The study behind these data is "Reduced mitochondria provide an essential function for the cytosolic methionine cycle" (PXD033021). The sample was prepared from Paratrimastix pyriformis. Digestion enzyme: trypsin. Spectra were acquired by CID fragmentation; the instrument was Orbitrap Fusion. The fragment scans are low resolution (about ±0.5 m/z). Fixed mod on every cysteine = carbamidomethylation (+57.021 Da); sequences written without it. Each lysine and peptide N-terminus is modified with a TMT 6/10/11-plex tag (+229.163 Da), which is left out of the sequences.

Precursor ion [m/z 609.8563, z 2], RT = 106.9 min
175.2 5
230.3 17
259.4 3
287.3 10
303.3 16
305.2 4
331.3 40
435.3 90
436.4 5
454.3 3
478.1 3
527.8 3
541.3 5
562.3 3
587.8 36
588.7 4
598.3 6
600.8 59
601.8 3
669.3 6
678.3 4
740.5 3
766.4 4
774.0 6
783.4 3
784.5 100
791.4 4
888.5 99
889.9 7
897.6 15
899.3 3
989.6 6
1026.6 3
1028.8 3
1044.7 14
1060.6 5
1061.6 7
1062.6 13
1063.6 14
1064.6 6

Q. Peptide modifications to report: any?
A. No, there is none to report.

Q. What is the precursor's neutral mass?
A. 1217.698 Da. Working: subtract the proton mass 1.00728 from the m/z, then multiply by 2.

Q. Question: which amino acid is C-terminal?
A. Arginine (R)

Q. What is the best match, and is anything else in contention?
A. TPLGADLFR - 99%

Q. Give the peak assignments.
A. 175.2 y1+; 435.3 y3+; 678.3 y6+; 791.4 y7+; 888.5 y8+; 331.3 b1+; 541.3 b3+; 598.3 b4+; 669.3 b5+; 784.5 b6+; 897.6 b7+; 1044.7 b8+; 305.2 y2-NH3+; 766.4 b6-H2O+; 1026.6 b8-H2O+; 303.3 a1+; 600.8 precursor-H2O++; 436.4 y3+ isotope

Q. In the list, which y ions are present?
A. y1, y3, y6, y7 and y8.

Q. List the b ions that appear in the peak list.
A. b1, b3, b4, b5, b6, b7 and b8.

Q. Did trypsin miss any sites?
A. No missed cleavages.